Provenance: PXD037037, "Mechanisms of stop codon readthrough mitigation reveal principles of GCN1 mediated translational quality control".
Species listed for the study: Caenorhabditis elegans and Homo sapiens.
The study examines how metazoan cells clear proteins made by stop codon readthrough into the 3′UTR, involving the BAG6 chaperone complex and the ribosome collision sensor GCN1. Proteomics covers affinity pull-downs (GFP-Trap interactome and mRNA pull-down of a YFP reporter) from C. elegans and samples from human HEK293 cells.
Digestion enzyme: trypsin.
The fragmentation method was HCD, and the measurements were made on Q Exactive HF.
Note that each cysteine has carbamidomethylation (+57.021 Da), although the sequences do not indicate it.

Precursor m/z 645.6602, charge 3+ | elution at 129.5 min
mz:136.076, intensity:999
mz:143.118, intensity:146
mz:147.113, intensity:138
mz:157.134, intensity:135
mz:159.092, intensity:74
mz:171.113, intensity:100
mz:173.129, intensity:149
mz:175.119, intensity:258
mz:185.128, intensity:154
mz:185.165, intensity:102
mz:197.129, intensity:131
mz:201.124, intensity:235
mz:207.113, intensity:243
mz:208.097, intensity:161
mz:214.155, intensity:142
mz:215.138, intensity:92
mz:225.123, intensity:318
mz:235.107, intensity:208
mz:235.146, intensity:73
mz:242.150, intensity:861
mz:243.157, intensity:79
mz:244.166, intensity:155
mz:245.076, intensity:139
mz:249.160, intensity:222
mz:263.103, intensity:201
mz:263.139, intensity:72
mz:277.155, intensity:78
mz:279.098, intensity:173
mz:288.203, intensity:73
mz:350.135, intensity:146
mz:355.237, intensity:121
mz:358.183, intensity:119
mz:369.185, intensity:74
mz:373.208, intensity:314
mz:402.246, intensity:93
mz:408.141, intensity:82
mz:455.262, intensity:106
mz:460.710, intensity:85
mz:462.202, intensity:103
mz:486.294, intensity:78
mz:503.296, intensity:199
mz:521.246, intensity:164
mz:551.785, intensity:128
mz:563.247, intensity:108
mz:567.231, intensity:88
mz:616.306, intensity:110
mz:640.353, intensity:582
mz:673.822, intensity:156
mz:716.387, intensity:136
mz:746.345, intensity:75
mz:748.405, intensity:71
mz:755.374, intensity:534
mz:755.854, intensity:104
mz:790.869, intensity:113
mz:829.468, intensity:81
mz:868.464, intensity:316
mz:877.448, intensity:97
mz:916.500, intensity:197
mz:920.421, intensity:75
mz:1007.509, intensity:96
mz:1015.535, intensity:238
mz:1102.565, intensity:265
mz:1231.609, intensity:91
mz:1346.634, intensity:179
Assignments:
imm(Y): 136.076
LA-CO internal: 157.134
y1: 175.119
LA internal: 185.128
AY-CO internal: 207.113
a2: 214.155
b2-NH3: 225.123
AY internal: 235.107
b2: 242.150
DE internal: 245.076
YD internal: 279.098
y2: 288.203
AYD internal: 350.135
b3: 355.237
y6-H2O 2+: 369.185
y3: 402.246
YDE internal: 408.141
y4: 503.296
y9 2+: 551.785
y10 2+: 616.306
y5: 640.353
y11 2+: 673.822
y12-H2O 2+: 746.345
y6: 755.374
y13 2+: 790.869
y7: 868.464
y8: 1015.535
y9: 1102.565
y10: 1231.609
y11: 1346.634
Candidate: LQLAYDESFLDHTNLR
Confidence: 99%
Elemental formula: C86H131N23O28 | Mass error: +2.8 ppm | Share of listed intensity explained: 63% | Protein match: Spectrin beta chain (sma-1, G5EFW3) | Residues: 2851-2866 | Species: Caenorhabditis elegans | Observed mass: 1933.959 Da | Residues whose order the peaks leave open: L1-Q2, A4-Y5
Another precursor seems to contribute: FDISITELPEK, 2+, precursor 646.34. Ions: y1 147.113, b2 263.103, y3 373.208, y4 486.294, y6 716.387, y7 829.468, y8 916.500